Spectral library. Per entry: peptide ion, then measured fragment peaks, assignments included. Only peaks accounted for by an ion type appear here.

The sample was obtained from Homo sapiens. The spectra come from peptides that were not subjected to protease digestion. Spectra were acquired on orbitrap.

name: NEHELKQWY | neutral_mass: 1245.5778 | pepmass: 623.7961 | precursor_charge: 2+
	136.08 45 = imm. Y
	159.09 100 = imm. W
	182.08 19 = y1
	216.10 16 = a2
	249.10 16 = int. EH-H2O
	267.11 40 = int. EH
	363.14 21 = b3-H2O
	381.15 33 = b3
	443.24 9 = int. KQW
	478.21 9 = y3-H2O
	493.17 12 = b4-NH3
	499.29 10 = int. ELKQ
	508.29 9 = int. HELK
	510.20 52 = b4
	751.38 10 = b6
	861.42 23 = b7-H2O
	862.42 9 = b7-NH3
	879.43 18 = b7
	1003.50 17 = y7
Assignment confidence: firm

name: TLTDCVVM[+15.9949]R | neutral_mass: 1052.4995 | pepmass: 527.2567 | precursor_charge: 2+
	175.12 9 = y1
	187.14 100 = a2
	215.14 16 = b2
	258.16 2 = y2-CH4SO
	320.09 4 = int. TDC
	322.16 2 = y2
	357.23 5 = y3-CH4SO
	419.16 3 = int. TDCV
	421.22 4 = y3
	456.29 5 = y4-CH4SO
	520.29 3 = y4
	559.30 30 = y5-CH4SO
	623.30 11 = y5
	674.33 25 = y6-CH4SO
	738.33 9 = y6
	775.38 87 = y7-CH4SO
	839.38 20 = y7
	888.46 3 = y8-CH4SO
Assignment confidence: firm

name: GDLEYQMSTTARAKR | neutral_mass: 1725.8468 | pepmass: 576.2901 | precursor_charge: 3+
	136.08 4 = imm. Y
	173.06 1 = b2
	175.12 5 = y1
	215.14 2 = int. LE-CO
	243.13 3 = int. LE
	286.14 4 = b3
	292.13 1 = int. YQ
	387.19 1 = a4
	415.18 2 = b4
	890.52 6 = y8
	1021.56 17 = y9
	1132.59 7 = y10-NH3
	1149.62 31 = y10
	1295.66 4 = y11-NH3
	1312.68 100 = y11
	1423.71 10 = y12-H2O
	1441.72 59 = y12
	1554.81 9 = y13
Assignment confidence: firm